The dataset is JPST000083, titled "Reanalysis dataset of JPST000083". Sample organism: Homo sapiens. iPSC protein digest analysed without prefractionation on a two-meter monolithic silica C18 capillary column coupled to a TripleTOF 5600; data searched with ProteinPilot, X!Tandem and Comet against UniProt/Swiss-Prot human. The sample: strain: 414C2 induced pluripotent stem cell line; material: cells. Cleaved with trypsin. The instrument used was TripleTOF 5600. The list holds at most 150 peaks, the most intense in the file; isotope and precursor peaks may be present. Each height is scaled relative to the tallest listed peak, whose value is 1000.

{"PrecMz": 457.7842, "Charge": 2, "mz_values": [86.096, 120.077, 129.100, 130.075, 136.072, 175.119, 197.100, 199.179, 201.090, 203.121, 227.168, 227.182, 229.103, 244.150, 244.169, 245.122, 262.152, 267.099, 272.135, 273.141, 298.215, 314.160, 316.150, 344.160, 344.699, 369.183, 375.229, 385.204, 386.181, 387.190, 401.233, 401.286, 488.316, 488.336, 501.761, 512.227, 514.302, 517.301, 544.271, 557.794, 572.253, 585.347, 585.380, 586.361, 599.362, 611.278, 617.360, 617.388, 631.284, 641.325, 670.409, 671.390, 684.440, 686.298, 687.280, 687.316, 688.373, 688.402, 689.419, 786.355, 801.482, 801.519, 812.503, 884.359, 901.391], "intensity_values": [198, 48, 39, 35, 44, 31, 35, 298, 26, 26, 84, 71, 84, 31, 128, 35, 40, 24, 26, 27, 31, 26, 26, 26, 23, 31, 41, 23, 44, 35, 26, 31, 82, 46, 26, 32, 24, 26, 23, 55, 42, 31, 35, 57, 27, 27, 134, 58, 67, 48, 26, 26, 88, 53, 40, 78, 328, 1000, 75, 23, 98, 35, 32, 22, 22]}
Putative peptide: LIAELLSR (0.50) / ILAEILSR (0.50)
Annotation (best match):
ion	m/z
immonium L/I	86.096
y1	175.119
a2	199.179
y2-NH3	245.122
y2	262.152
b3	298.215
y6++	344.699
y3	375.229
y4	488.316
y5-H2O	599.362
y5	617.360
y6	688.402
y7	801.482